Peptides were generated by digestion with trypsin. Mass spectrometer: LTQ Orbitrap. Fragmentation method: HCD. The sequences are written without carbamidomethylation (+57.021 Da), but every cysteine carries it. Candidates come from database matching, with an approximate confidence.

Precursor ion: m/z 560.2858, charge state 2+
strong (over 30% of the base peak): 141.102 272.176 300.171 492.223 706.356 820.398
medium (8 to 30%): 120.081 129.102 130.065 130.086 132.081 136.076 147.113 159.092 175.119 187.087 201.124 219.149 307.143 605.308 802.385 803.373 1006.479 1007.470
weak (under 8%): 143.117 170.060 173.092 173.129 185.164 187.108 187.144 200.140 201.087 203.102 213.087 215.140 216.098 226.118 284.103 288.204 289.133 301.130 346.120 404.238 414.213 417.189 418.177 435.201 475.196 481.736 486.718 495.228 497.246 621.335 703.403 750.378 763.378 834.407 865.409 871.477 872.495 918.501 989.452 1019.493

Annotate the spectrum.
129.102 = y(1)-H2O | 130.086 = y(1)-NH3 | 147.113 = y(1) | 159.092 = Imm-W | 187.144 = int(TL-CO) | 215.140 = int(TL) | 216.098 = int(NT) | 272.176 = a(2) | 289.133 = y(2)-H2O | 300.171 = b(2) | 301.130 = int(WN) | 307.143 = y(2) | 346.120 = int(GQC) | 414.213 = b(3) | 417.189 = y(3)-H2O | 418.177 = y(3)-NH3 | 435.201 = y(3) | 475.196 = y(4)-NH3 | 492.223 = y(4) | 495.228 = y(8)-NH3^2+ | 497.246 = b(4)-H2O | 605.308 = y(5) | 706.356 = y(6) | 802.385 = y(7)-H2O | 803.373 = y(7)-NH3 | 820.398 = y(7) | 989.452 = y(8)-NH3 | 1006.479 = y(8)

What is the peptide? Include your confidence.
LWNTLGQCK [high, 99%]

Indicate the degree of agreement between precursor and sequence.
Theory gives m/z 560.2844; the error is then +2.5 ppm.

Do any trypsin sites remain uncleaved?
No missed sites.

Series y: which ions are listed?
y1, y2, y3, y4, y5, y6, y7 and y8.